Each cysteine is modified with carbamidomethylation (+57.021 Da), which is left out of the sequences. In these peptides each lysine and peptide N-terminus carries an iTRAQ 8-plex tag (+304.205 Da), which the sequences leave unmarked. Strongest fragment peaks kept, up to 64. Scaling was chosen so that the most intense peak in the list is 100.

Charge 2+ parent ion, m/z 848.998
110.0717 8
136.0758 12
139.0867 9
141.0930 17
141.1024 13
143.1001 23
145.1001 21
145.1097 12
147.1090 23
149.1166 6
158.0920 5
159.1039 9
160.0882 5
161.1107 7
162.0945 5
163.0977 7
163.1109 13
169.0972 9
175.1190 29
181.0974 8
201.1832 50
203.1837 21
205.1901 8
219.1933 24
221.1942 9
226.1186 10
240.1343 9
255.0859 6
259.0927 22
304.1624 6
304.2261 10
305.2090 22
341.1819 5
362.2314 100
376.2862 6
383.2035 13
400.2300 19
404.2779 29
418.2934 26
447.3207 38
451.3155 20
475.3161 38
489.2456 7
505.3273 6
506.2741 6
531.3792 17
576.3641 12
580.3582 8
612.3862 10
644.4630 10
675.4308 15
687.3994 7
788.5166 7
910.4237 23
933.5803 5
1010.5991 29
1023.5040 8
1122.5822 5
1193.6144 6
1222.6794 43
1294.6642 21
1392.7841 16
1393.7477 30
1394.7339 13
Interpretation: GIPDGVLELVPQR - firm, 99%
Mods: only the fixed ones
Chemical formula: C69[13C]7H129N20[15N]O22
Explained intensity: 32%
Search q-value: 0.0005
Source protein: Basement membrane-specific heparan sulfate proteoglycan core protein (HSPG2, P98160)
Order not fixed by the main ion series: P3-D4, G5-E8, L9-V10, P11-Q12
Identified fragments: 175.1190 -> y1 | 400.2300 -> y3 | 612.3862 -> y5 | 1010.5991 -> y9 | 1222.6794 -> y11 | 362.2314 -> b1 | 475.3161 -> b2 | 687.3994 -> b4 | 158.0920 -> y1-NH3 | 383.2035 -> y3-NH3 | 447.3207 -> a2

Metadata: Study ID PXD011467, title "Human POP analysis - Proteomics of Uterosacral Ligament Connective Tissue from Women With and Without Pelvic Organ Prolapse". Origin (species): Homo sapiens. Conditions of this sample: material: uterosacral ligament connective tissue. The proteins were cleaved with trypsin. Spectra were acquired on Q Exactive.